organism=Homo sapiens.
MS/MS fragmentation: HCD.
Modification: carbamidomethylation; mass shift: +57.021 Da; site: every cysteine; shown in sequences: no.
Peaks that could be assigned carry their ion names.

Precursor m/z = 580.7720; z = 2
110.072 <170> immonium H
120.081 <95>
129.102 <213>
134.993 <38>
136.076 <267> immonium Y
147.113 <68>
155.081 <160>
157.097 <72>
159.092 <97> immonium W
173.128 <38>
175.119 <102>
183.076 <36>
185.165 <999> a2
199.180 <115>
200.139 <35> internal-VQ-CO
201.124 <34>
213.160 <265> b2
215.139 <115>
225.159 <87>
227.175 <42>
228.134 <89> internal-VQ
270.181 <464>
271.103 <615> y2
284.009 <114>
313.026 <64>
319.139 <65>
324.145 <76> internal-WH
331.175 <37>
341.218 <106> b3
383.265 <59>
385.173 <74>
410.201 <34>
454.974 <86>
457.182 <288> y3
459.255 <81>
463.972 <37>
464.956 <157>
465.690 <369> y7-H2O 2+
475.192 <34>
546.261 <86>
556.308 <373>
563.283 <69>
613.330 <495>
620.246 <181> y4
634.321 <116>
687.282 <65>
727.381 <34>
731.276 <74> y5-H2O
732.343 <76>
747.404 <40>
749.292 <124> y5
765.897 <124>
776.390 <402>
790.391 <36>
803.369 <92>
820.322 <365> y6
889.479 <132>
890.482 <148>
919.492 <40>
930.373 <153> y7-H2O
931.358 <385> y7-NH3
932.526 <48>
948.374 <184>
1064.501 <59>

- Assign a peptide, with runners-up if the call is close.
  LVQAEYWHD (99%)

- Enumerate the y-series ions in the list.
  y2, y3, y4, y5 and y6.

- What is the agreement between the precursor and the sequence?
  The theoretical value, m/z 580.7722, yields a relative error of -0.3 ppm.

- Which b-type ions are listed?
  b2 and b3.